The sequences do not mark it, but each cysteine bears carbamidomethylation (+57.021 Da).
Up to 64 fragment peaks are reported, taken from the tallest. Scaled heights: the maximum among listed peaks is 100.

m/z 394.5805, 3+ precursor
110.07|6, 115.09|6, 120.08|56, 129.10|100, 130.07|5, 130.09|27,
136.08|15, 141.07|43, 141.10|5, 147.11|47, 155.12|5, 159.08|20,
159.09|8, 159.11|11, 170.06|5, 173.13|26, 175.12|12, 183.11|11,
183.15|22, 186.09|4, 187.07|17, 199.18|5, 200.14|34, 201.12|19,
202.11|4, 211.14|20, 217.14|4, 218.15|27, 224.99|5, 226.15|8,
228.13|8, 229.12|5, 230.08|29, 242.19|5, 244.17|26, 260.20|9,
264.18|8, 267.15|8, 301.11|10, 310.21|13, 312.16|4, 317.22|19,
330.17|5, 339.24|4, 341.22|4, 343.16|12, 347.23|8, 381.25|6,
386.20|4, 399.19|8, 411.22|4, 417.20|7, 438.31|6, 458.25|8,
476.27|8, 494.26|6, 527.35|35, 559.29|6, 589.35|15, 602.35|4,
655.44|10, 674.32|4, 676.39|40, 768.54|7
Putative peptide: ADNLLKPIVAK
Certainty: high
Competing matches: none close
PTMs: none
Bond coverage: 8 of 10
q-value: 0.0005
Observed mass: 1180.720 Da
Residues the ladder does not order: A1-D2, P7-I8
Peaks accounted for: 129.10 = y1-H2O, 130.09 = y1-NH3, 147.11 = y1, 159.08 = a2, 159.11 = y3^2, 187.07 = b2, 200.14 = y2-H2O, 201.12 = y2-NH3, 218.15 = y2, 264.18 = y5^2, 301.11 = b3, 310.21 = internal-PIV, 317.22 = y3, 339.24 = internal-LKP, 341.22 = internal-NLL, 343.16 = internal-DNL, 381.25 = internal-PIVA, 438.31 = internal-KPIV, 527.35 = y5, 655.44 = y6, 768.54 = y7

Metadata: Enzymatic digestion was performed using trypsin. Acquired on Q Exactive with HCD.